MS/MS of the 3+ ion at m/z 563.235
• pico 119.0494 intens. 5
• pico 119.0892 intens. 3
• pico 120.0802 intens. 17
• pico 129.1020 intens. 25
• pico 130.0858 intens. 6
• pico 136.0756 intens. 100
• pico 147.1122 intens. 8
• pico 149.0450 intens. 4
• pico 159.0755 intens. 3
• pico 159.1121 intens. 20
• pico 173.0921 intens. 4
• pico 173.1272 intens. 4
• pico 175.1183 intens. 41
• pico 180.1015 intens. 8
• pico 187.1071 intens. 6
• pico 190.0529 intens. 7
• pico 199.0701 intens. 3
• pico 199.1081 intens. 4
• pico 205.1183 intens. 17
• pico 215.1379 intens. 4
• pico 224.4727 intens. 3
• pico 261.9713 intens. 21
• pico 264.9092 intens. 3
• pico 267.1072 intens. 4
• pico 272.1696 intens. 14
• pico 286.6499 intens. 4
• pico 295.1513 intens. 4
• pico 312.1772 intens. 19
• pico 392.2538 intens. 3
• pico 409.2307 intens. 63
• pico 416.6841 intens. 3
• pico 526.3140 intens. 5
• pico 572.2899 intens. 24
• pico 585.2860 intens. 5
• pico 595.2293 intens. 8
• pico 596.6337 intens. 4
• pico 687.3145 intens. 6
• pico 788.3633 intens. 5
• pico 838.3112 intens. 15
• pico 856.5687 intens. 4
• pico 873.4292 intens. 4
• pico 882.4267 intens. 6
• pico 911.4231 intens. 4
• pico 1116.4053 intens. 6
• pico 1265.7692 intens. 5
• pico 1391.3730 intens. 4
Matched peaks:
imm Y	136.08
y3	409.23
y1	175.12
y4	572.29
y2	312.18
y3 2+	205.12
b8	838.31
b6	595.23
b10	1116.41
y5	687.31
y4 2+	286.65
int(HE)	267.11
y2-NH3	295.15
y6-H2O 2+	416.68
int(GT)	159.08
Shortlist:
#1 C[Pyro-carbamidomethyl]GGTVHENYDYPHR: moderate
Neutral mass: 1686.683 Da

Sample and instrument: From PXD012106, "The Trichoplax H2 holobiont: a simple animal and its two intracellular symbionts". organism=Trichoplax sp. H2. Recorded for this sample: material: whole animals. The protease used was trypsin. Instrument used: Q Exactive. Fragmentation used: HCD.